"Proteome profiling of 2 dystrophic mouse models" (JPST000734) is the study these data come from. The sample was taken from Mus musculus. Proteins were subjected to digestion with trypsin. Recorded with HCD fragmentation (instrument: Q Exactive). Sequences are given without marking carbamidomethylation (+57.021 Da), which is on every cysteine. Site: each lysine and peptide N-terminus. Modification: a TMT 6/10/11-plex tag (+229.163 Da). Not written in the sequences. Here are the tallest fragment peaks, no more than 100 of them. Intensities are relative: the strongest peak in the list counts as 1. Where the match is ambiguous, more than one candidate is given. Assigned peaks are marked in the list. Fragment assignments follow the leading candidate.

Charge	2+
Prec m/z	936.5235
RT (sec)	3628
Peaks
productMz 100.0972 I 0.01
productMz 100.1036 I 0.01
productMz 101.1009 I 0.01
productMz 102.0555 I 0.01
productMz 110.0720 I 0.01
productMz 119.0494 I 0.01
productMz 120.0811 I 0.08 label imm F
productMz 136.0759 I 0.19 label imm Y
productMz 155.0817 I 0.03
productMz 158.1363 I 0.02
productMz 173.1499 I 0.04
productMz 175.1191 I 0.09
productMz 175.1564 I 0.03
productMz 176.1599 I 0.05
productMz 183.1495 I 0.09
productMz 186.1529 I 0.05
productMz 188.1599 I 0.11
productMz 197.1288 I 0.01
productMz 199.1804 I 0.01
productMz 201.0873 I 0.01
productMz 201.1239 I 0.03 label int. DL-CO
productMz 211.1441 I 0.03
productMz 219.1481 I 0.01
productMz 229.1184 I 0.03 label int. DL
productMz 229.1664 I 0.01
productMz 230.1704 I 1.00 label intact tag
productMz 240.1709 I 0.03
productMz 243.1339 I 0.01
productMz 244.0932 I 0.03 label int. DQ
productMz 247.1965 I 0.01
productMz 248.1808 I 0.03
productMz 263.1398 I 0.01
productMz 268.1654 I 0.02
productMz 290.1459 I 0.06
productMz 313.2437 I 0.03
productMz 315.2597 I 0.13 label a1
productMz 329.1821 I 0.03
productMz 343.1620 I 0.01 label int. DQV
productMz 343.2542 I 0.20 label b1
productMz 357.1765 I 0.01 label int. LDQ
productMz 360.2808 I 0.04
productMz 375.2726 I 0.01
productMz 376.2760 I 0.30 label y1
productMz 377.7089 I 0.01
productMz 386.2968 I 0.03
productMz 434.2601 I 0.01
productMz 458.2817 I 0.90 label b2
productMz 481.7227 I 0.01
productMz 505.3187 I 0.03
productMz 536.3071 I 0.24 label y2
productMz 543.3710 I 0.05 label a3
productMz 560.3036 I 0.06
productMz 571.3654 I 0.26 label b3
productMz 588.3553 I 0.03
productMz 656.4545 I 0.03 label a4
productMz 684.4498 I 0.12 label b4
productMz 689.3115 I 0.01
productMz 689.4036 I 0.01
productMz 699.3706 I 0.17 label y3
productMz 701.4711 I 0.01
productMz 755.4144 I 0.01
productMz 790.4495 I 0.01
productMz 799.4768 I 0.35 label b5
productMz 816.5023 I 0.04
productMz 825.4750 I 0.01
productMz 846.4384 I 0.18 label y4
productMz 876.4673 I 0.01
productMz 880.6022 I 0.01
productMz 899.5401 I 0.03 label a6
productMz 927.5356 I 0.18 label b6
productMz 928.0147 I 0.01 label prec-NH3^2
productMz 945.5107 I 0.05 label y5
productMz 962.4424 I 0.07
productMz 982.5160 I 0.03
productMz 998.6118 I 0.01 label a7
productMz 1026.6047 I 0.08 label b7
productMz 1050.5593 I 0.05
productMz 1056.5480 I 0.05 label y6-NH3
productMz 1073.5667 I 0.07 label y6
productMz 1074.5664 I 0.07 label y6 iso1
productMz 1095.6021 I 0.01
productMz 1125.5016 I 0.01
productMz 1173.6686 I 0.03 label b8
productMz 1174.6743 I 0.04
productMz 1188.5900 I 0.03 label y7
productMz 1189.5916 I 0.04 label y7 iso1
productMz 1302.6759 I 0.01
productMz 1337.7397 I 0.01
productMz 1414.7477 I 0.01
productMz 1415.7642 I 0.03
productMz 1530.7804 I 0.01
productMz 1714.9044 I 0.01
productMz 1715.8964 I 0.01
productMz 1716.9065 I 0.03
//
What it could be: {"LDLLDQVFYCK": 0.99}
Chemical formula: C81[13C]8H140N16[15N]2O23S
Theoretical neutral mass: 1871.0269 Da
Precursor mass error: +3.0 ppm
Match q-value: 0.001
Protein match: FYVE, RhoGEF and PH domain-containing protein 4 (Fgd4, Q91ZT5)
Protein's organism: Mus musculus
Order not fixed by the main ion series: none